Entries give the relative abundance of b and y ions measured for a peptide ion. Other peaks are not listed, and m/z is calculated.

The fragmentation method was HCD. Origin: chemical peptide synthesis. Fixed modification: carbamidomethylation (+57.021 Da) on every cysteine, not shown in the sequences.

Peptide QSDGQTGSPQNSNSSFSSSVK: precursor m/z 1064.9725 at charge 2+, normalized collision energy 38
```text
1) 147.11   35 <y1>
2) 216.10   20 <b2>
3) 246.18   25 <y2>
4) 331.12   12 <b3>
5) 333.21   34 <y3>
6) 388.15   63 <b4>
7) 420.25   49 <y4>
8) 507.28   72 <y5>
9) 516.20   15 <b5>
10) 617.25   3 <b6>
11) 654.35   42 <y6>
12) 674.27   2 <b7>
13) 684.82   16 <y13++>
14) 741.38   48 <y7>
15) 761.31   9 <b8>
16) 828.41   54 <y8>
17) 942.45   36 <y9>
18) 1029.48   53 <y10>
19) 1143.53   53 <y11>
20) 1271.59   9 <y12>
21) 1368.64   100 <y13>
22) 1455.67   13 <y14>
23) 1512.69   15 <y15>
24) 1613.74   10 <y16>
```

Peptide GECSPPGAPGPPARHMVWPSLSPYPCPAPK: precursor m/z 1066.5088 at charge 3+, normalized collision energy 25
```text
1) 244.17   22 <y2>
2) 347.10   8 <b3>
3) 412.26   18 <y4>
4) 657.33   9 <y12++>
5) 669.34   17 <y6>
6) 750.37   9 <y13++>
7) 756.30   39 <b8>
8) 800.36   16 <b16++>
9) 849.90   36 <b17++>
10) 929.45   32 <y8>
11) 942.94   54 <b18++>
12) 991.46   6 <b19++>
13) 1016.49   17 <y9>
14) 1091.52   9 <b21++>
15) 1135.04   10 <b22++>
16) 1144.58   11 <y20++>
17) 1221.61   100 <y22++>
18) 1265.09   10 <b24++>
19) 1285.64   9 <y24++>
20) 1313.66   47 <y12>
21) 1334.17   22 <y25++>
22) 1382.70   52 <y26++>
23) 1393.64   6 <b26++>
24) 1499.74   16 <y13>
25) 1599.72   6 <b16>
26) 1698.78   7 <b17>
```

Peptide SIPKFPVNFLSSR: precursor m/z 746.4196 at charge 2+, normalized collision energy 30
```text
1) 175.12   4 <y1>
2) 201.12   6 <b2>
3) 262.15   1 <y2>
4) 349.18   2 <y3>
5) 460.25   4 <y8++>
6) 462.27   1 <y4>
7) 533.79   15 <y9++>
8) 573.34   9 <b5>
9) 597.84   7 <y10++>
10) 609.34   2 <y5>
11) 646.36   92 <y11++>
12) 702.90   1 <y12++>
13) 723.38   6 <y6>
14) 822.45   3 <y7>
15) 919.50   100 <y8>
16) 1066.57   50 <y9>
17) 1194.66   7 <y10>
18) 1291.72   18 <y11>
```

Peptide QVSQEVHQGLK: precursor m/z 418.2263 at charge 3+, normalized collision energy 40
```text
1) 147.11   100 <y1>
2) 159.11   8 <y3++>
3) 228.13   8 <b2>
4) 260.20   18 <y2>
5) 291.67   44 <y5++>
6) 315.17   7 <b3>
7) 317.22   50 <y3>
8) 341.21   15 <y6++>
9) 405.73   4 <y7++>
10) 445.28   68 <y4>
11) 513.27   7 <y9++>
12) 582.34   99 <y5>
13) 681.40   32 <y6>
14) 810.45   38 <y7>
15) 1025.54   3 <y9>
```

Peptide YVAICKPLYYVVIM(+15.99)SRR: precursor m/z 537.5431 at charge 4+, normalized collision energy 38
```text
1) 175.12   52 <y1>
2) 263.14   34 <b2>
3) 334.18   8 <b3>
4) 389.22   4 <y6++>
5) 418.25   5 <y3>
6) 438.76   4 <y7++>
7) 520.29   6 <y8++>
8) 554.80   3 <b9++>
9) 567.64   5 <y13+++>
10) 601.82   8 <y9++>
11) 629.01   5 <y15+++>
12) 658.36   6 <y10++>
13) 685.86   5 <b11++>
14) 706.89   100 <y11++>
15) 735.40   9 <b12++>
16) 770.94   14 <y12++>
17) 777.44   3 <y6>
18) 850.95   25 <y13++>
19) 876.51   5 <y7>
20) 907.49   2 <y14++>
```

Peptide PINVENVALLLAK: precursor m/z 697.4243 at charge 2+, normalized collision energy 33
```text
1) 147.11   58 <y1>
2) 211.14   100 <b2>
3) 218.15   33 <y2>
4) 325.19   94 <b3>
5) 331.23   21 <y3>
6) 424.26   45 <b4>
7) 444.32   27 <y4>
8) 557.40   16 <y5>
9) 628.44   23 <y6>
10) 766.41   15 <b7>
11) 837.45   96 <b8>
12) 841.55   23 <y8>
13) 950.53   27 <b9>
14) 970.59   46 <y9>
15) 1183.70   70 <y11>
```

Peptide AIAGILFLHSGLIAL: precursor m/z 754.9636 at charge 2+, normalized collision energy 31
```text
1) 132.10   32 <y1>
2) 185.13   100 <b2>
3) 203.14   64 <y2>
4) 256.17   37 <b3>
5) 313.19   81 <b4>
6) 316.22   5 <y3>
7) 426.27   30 <b5>
8) 512.30   2 <b10++>
9) 539.36   9 <b6>
10) 540.81   6 <b11++>
11) 597.36   4 <b12++>
12) 686.42   11 <b7>
13) 710.42   20 <y7>
14) 799.51   4 <b8>
15) 823.50   10 <y8>
16) 936.57   8 <b9>
17) 970.57   14 <y9>
18) 1023.60   8 <b10>
19) 1080.62   24 <b11>
20) 1083.66   21 <y10>
21) 1193.70   68 <b12>
22) 1196.74   4 <y11>
23) 1253.76   9 <y12>
24) 1306.79   16 <b13>
25) 1324.80   16 <y13>
26) 1377.83   4 <b14>
```

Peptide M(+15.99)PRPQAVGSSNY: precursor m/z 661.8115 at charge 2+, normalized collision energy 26
```text
1) 182.08   12 <y1>
2) 245.10   2 <b2>
3) 296.12   28 <y2>
4) 349.18   6 <b6++>
5) 383.16   12 <y3>
6) 398.71   12 <b7++>
7) 401.20   11 <b3>
8) 427.22   18 <b8++>
9) 470.19   5 <y4>
10) 470.74   19 <b9++>
11) 514.25   5 <b10++>
12) 527.21   17 <y5>
13) 539.77   10 <y10++>
14) 571.27   17 <b11++>
15) 626.31   20 <b5>
16) 697.35   41 <b6>
17) 796.41   100 <b7>
18) 853.43   30 <b8>
19) 922.43   9 <y9>
20) 940.47   43 <b9>
21) 1027.50   42 <b10>
22) 1078.53   4 <y10>
23) 1141.54   16 <b11>
```

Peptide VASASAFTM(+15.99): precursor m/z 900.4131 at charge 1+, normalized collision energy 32
```text
1) 166.05   55 <y1>
2) 171.11   9 <b2>
3) 258.14   11 <b3>
4) 267.10   100 <y2>
5) 329.18   11 <b4>
6) 414.17   45 <y3>
7) 416.21   12 <b5>
8) 485.21   8 <y4>
9) 487.25   16 <b6>
10) 572.24   9 <y5>
11) 634.32   7 <b7>
12) 735.37   4 <b8>
```